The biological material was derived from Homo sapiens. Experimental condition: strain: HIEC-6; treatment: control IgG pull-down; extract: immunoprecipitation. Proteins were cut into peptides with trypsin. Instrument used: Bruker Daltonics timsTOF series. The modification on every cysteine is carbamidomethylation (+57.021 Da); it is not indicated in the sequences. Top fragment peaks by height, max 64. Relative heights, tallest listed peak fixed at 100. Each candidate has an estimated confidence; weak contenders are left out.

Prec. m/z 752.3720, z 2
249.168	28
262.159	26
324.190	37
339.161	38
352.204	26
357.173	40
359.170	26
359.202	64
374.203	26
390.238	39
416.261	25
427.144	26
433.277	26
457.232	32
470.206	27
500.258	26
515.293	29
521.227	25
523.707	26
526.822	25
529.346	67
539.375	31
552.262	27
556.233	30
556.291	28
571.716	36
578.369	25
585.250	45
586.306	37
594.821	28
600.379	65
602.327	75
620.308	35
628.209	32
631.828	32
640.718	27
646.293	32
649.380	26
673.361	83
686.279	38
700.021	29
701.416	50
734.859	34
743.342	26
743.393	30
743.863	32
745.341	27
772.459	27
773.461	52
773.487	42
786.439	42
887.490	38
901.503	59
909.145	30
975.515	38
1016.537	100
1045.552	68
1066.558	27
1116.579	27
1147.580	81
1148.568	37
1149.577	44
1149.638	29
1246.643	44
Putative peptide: [Acetyl]-SQVMDEATALQLR (80%)
Observed mass: 1502.729 Da
Fragment ions: 416.261 [y3]; 529.346 [y4]; 600.379 [y5]; 772.459 [y7]; 901.503 [y8]; 1016.537 [y9]; 1147.580 [y10]; 1246.643 [y11]; 357.173 [b3]; 500.258 [y9-NH3^2]; 339.161 [b3-H2O]; 470.206 [b4-H2O]; 743.863 [precursor-NH3^2]